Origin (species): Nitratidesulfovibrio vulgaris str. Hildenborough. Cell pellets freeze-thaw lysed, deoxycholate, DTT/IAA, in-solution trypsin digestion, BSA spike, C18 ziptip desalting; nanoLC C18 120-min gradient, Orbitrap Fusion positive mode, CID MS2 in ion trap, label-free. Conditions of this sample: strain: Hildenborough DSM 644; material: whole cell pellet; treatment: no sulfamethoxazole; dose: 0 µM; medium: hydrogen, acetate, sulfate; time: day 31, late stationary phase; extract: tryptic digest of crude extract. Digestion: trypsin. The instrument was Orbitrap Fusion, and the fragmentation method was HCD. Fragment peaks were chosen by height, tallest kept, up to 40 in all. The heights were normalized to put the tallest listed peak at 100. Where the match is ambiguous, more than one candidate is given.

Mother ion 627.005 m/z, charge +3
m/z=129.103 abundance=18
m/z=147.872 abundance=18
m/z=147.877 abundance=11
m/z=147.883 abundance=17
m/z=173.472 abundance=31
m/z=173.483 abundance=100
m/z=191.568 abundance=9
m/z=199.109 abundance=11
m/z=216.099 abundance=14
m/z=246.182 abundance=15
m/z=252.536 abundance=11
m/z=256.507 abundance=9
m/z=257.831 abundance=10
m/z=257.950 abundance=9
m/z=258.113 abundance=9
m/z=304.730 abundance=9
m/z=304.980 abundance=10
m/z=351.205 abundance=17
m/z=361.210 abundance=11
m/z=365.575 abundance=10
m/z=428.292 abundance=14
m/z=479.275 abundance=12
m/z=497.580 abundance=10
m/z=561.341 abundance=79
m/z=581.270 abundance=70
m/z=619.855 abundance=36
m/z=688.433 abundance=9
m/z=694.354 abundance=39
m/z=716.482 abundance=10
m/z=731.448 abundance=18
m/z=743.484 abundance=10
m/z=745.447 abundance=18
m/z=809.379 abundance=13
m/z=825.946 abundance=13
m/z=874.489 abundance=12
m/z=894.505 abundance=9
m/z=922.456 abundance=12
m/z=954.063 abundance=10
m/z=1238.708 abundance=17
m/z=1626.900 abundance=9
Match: LDPRPDDLPEAVPLFGK
Match probability: 90%
PTMs: none; Formula: C86H135N21O26; Calculated monoisotopic mass: 1877.9887 Da; Explained intensity: 38%; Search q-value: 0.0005; Source protein: Molybdopterin molybdenumtransferase (DVU_0951, Q72DH8); Observed mass: 1877.993 Da; Residues the ladder does not order: L1-D2, P3-D6, P9-E10, A11-V12, P13-L14, F15-K17
Assignments:
m/z 351.205: y3
m/z 561.341: y5
m/z 731.448: y7
m/z 479.275: y9++
m/z 825.946: y15++
m/z 694.354: b6
m/z 809.379: b7
m/z 922.456: b8
m/z 129.103: y1-H2O
m/z 581.270: internal-PRPDD
Likely co-fragmented peptide: NTSLKVPPGIEGTIIDVK (3+), giving b2 216.099, y2 246.182, y3 361.210, y7 745.447, y8 874.489, b9 894.505, y12 1238.708